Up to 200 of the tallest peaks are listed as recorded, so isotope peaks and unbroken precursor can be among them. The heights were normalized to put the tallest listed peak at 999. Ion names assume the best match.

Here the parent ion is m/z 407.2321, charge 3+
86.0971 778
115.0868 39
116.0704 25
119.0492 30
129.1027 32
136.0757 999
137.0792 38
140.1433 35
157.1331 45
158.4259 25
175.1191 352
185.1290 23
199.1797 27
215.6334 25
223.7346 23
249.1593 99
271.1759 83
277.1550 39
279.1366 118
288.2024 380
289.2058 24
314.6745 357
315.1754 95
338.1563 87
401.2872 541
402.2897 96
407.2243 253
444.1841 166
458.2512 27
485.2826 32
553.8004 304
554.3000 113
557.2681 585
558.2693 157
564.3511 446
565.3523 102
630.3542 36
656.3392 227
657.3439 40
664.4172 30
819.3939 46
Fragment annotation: 86.10 -> imm L/I, 136.08 -> imm Y, 137.08 -> imm Y isotope, 175.12 -> y1, 249.16 -> internal YL-CO, 271.18 -> y2-NH3, 277.16 -> internal YL, 279.14 -> b5++, 288.20 -> y2, 289.21 -> y2 isotope, 401.29 -> y3, 402.29 -> y3 isotope, 444.18 -> internal GRDD, 553.80 -> y9++, 554.30 -> y9++ isotope, 557.27 -> b5, 558.27 -> b5 isotope, 564.35 -> y4, 565.35 -> y4 isotope, 656.34 -> b6, 657.34 -> b6 isotope, 819.39 -> b7
Proposed sequence: LGRDDVYLLR, 99%
Chemical formula: C54H90N16O16; Calculated monoisotopic mass: 1218.6721 Da; Mass error: +2.0 ppm; Share of listed intensity explained: 82%; Cleavages seen: 6 of 9; Source protein: 2-oxoglutarate dehydrogenase E1 component (sucA, A0A0H3C4B5)

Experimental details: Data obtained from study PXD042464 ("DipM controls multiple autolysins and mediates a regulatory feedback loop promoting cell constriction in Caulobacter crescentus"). Source species: Caulobacter vibrioides. Sample details: strain: NA1000 derivative; material: cells; extract: anti-FLAG co-immunoprecipitation after formaldehyde crosslinking. The protease used was trypsin. Acquired on Q Exactive Plus with HCD.